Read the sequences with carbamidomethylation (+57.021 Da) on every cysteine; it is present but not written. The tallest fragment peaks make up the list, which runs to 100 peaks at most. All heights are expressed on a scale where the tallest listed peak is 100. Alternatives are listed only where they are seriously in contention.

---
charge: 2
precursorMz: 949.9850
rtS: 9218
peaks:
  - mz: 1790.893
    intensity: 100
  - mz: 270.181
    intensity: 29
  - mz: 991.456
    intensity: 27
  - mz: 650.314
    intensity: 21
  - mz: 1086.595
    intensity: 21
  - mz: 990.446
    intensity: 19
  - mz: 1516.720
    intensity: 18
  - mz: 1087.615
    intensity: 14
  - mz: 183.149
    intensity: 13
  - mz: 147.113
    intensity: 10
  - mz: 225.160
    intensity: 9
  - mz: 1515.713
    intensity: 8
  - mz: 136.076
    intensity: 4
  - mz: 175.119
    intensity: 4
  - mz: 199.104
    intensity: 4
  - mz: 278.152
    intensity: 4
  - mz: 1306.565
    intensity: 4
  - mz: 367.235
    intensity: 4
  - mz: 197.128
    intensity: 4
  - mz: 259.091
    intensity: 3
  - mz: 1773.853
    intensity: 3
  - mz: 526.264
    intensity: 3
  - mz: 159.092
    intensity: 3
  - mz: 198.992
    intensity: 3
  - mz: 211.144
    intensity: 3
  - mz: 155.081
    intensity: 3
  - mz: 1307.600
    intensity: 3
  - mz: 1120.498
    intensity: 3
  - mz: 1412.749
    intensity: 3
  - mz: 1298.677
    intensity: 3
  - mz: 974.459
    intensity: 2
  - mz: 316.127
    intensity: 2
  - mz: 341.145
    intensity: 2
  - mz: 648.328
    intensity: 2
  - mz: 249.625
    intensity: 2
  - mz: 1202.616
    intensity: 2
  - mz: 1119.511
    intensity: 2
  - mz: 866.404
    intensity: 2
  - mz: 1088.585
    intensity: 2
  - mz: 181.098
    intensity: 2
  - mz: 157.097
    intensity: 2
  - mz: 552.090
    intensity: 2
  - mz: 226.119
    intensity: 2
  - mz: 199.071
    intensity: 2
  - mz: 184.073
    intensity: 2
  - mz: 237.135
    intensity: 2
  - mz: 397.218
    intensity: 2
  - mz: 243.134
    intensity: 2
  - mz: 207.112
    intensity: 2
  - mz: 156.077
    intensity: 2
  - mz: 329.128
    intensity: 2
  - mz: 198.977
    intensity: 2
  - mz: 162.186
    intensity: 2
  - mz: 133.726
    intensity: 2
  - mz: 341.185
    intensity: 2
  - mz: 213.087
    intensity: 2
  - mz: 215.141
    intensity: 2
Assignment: GVILPIWEPQDPSFGDK selected as M+1
Probability: 0.50
Other candidates: GVILPIWEPQ(+0.98)DPSFGDK 0.35
A deamidated peptide is hard to tell from a heavier isotope of the unmodified one.
Observed mass: 1897.955 Da (M+1 peak)
Fragment ions (top candidate): 147.11 y1, 650.31 y6, 990.45 y9, 1515.71 y13, 157.10 b2, 270.18 b3, 341.15 internal-PQD, 526.26 internal-PIWE, 159.09 imm W, 991.46 y9 isotope, 1516.72 y13 isotope

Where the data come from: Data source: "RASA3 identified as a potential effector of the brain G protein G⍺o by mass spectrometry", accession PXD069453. Taxonomy: Mus musculus. The protease used was trypsin. Fragment spectra were generated by HCD and measured on Q Exactive Plus.